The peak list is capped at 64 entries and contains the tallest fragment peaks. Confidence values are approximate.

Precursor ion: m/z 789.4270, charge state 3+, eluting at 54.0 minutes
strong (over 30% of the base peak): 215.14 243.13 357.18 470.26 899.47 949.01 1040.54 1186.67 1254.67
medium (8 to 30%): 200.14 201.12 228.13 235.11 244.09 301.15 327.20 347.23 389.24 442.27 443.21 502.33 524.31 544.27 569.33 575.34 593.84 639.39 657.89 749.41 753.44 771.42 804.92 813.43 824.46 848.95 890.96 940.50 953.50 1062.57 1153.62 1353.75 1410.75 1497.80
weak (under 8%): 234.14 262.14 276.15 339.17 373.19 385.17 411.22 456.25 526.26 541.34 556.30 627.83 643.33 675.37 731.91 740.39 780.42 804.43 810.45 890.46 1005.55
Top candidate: LENLVTAQSGVTLSEANHILEK [very high, 99%]
Chemical formula: C102H172N28O36 | Error: +4.3 ppm | Share of listed intensity explained: 75% | Backbone bonds with an ion: 19 of 21 | Species: Psylliodes chrysocephalus | Order taken from the database: L1-E2, E21-K22
Peak annotations:
200.14 internal NL-CO
201.12 internal VT
215.14 a2
228.13 internal NL
243.13 b2
244.09 internal EN
276.15 y2
301.15 internal TAQ
327.20 internal NLV
339.17 b3-H2O
357.18 b3
389.24 y3
442.27 a4
470.26 b4
502.33 y4
541.34 a5
569.33 b5
627.83 y11^2
639.39 y5
740.39 y14-H2O^2
749.41 y14^2
753.44 y6
804.43 y15-H2O^2
804.92 y15-NH3^2
813.43 y15^2
824.46 y7
848.95 y16^2
890.46 y17-H2O^2
890.96 y17-NH3^2
899.47 y17^2
940.50 y18-NH3^2
949.01 y18^2
953.50 y8
1005.55 y19^2
1040.54 y9
1062.57 y20^2
1153.62 y10
1254.67 y11
1353.75 y12
1410.75 y13
1497.80 y14

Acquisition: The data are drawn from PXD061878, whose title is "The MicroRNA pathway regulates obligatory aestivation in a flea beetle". Species of origin: Psylliodes chrysocephalus. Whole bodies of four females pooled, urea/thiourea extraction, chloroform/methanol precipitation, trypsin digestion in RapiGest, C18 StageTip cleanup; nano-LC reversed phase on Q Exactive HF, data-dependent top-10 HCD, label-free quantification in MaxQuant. The sample was digested using trypsin. Dissociation method: HCD.